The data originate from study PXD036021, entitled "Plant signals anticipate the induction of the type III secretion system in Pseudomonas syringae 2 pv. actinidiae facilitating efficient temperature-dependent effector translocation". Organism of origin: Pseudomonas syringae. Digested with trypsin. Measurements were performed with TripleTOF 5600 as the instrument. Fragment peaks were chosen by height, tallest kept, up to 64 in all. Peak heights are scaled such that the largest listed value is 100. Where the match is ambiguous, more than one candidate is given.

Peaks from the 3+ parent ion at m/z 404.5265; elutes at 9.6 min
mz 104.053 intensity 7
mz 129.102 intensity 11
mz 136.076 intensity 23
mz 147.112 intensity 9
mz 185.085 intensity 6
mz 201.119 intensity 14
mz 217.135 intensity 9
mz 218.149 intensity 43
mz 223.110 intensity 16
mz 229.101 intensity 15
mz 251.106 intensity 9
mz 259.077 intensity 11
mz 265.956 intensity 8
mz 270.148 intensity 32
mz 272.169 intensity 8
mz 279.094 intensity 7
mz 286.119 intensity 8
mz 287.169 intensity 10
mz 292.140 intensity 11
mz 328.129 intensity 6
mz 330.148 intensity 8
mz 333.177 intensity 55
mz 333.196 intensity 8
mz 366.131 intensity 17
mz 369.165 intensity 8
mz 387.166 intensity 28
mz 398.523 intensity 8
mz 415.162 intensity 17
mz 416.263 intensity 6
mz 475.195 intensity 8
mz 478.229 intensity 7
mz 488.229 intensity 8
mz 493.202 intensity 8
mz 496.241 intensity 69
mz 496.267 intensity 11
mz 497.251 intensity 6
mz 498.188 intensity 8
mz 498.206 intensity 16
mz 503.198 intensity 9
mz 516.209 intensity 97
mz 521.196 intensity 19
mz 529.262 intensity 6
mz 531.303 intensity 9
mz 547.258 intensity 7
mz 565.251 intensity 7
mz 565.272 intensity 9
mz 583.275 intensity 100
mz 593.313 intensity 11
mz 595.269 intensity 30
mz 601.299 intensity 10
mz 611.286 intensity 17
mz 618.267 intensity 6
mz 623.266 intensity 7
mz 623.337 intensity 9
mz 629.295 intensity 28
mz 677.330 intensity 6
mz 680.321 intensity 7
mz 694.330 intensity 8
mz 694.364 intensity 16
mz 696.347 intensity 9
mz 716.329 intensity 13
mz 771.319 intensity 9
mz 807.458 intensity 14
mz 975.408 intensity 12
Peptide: TPMGELSYDAK
Assignment confidence: 99%
Other possibilities: none close
PTMs: none
Formula: C52H82N12O19S
Calculated mass: 1210.5540 Da
Precursor error: +3.0 ppm
Share of listed intensity explained: 62%
Source protein: Branched-chain amino acid ABC transporter substrate-binding protein (YA0595_17825, A0AAW4E0Z7)
Species: Pseudomonas syringae
Observed mass: 1210.558 Da
Stretches of unproven order: T1-M3
Identified fragments:
mz 104.053 intensity 7 imm(M)
mz 129.102 intensity 11 y1-H2O+
mz 136.076 intensity 23 imm(Y)
mz 147.112 intensity 9 y1+
mz 185.085 intensity 6 none
mz 201.119 intensity 14 none
mz 217.135 intensity 9 none
mz 218.149 intensity 43 y2+
mz 223.110 intensity 16 none
mz 229.101 intensity 15 int PM
mz 251.106 intensity 9 none
mz 259.077 intensity 11 none
mz 265.956 intensity 8 none
mz 270.148 intensity 32 none
mz 272.169 intensity 8 none
mz 279.094 intensity 7 none
mz 286.119 intensity 8 int PMG
mz 287.169 intensity 10 none
mz 292.140 intensity 11 y5++
mz 328.129 intensity 6 none
mz 330.148 intensity 8 b3+
mz 333.177 intensity 55 y3+
mz 333.196 intensity 8 none
mz 366.131 intensity 17 int SYD
mz 369.165 intensity 8 b4-H2O+
mz 387.166 intensity 28 b4+
mz 398.523 intensity 8 precursor-H2O+++
mz 415.162 intensity 17 int PMGE
mz 416.263 intensity 6 none
mz 475.195 intensity 8 none
mz 478.229 intensity 7 y4-H2O+
mz 488.229 intensity 8 none
mz 493.202 intensity 8 none
mz 496.241 intensity 69 y4+
mz 496.267 intensity 11 none
mz 497.251 intensity 6 none
mz 498.188 intensity 8 none
mz 498.206 intensity 16 b5-H2O+
mz 503.198 intensity 9 none
mz 516.209 intensity 97 b5+
mz 521.196 intensity 19 none
mz 529.262 intensity 6 none
mz 531.303 intensity 9 none
mz 547.258 intensity 7 none
mz 565.251 intensity 7 none
mz 565.272 intensity 9 y5-H2O+
mz 583.275 intensity 100 y5+
mz 593.313 intensity 11 none
mz 595.269 intensity 30 none
mz 601.299 intensity 10 a6+
mz 611.286 intensity 17 b6-H2O+
mz 618.267 intensity 6 none
mz 623.266 intensity 7 none
mz 623.337 intensity 9 none
mz 629.295 intensity 28 b6+
mz 677.330 intensity 6 none
mz 680.321 intensity 7 none
mz 694.330 intensity 8 none
mz 694.364 intensity 16 none
mz 696.347 intensity 9 y6+
mz 716.329 intensity 13 b7+
mz 771.319 intensity 9 none
mz 807.458 intensity 14 none
mz 975.408 intensity 12 none